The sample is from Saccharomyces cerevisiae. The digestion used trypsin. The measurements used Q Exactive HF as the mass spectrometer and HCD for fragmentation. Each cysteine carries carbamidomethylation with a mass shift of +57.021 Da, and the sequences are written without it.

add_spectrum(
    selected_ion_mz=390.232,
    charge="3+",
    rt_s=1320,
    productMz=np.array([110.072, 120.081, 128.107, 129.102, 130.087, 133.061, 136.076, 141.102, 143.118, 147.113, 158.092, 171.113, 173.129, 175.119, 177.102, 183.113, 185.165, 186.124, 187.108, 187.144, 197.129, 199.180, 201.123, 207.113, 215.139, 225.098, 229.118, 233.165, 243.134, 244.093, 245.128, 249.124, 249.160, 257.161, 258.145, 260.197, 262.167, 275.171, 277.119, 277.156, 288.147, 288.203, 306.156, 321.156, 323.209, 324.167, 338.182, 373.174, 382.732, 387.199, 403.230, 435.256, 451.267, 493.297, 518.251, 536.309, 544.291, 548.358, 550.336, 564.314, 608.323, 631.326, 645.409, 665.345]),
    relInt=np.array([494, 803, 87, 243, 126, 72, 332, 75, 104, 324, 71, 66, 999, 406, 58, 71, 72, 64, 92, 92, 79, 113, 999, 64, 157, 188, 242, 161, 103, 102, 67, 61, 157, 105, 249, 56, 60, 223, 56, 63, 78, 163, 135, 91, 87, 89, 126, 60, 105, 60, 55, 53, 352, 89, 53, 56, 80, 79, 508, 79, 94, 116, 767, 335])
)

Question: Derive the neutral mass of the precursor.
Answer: Applying (m/z − 1.00728) × 3 yields 1167.674 Da.

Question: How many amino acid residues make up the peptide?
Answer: Its length is 10 residues.

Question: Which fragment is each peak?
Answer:
- y1, 175.119
- y2, 288.203
- y4, 548.358
- y5, 645.409
- y5^2, 323.209
- y7^2, 435.256
- b2, 201.123
- y1-NH3, 158.092
- b2-H2O, 183.113
- a2, 173.129
- internal VS, 187.108
- internal SH, 225.098
- internal PF, 245.128
- internal VSH-H2O, 306.156
- internal VSH, 324.167
- immonium H, 110.072
- immonium F, 120.081

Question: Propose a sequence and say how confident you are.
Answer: SIVSHPFIIR (99%)